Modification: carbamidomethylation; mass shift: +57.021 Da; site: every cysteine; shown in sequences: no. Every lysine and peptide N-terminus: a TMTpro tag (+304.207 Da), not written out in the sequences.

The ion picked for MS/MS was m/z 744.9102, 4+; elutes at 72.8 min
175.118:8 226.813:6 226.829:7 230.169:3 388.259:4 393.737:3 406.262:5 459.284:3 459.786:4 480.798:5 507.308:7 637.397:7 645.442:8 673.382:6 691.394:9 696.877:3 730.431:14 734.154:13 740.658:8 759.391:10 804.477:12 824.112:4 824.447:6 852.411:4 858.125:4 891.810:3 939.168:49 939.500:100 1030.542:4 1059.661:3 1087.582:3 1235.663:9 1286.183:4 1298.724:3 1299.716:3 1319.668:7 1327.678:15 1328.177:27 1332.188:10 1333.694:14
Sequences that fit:
- TTPSIIAYTQDGETLVGQPAKR, carrying a sodium ion in place of a proton (+21.982 Da) at an undetermined site: 90%
Observed mass: 2975.612 Da
Peak identities:
175.118 8 y1
226.813 6 n/a
226.829 7 n/a
230.169 3 n/a
388.259 4 y4(2+)
393.737 3 n/a
406.262 5 b1
459.284 3 n/a
459.786 4 n/a
480.798 5 y6(2+)
507.308 7 b2
637.397 7 y9(2+)
645.442 8 n/a
673.382 6 b4-H2O
691.394 9 b4
696.877 3 n/a
730.431 14 y11(2+)
734.154 13 n/a
740.658 8 prec-NH3(4+)
759.391 10 n/a
804.477 12 b5
824.112 4 y20(3+)
824.447 6 y20(3+) 13C
852.411 4 n/a
858.125 4 n/a
891.810 3 n/a
939.168 49 n/a
939.500 100 n/a
1030.542 4 y16(2+)
1059.661 3 y7
1087.582 3 n/a
1235.663 9 y20(2+)
1286.183 4 y21(2+)
1298.724 3 n/a
1299.716 3 n/a
1319.668 7 n/a
1327.678 15 n/a
1328.177 27 n/a
1332.188 10 n/a
1333.694 14 n/a

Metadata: The digestion used trypsin. Spectra from Orbitrap Fusion Lumos.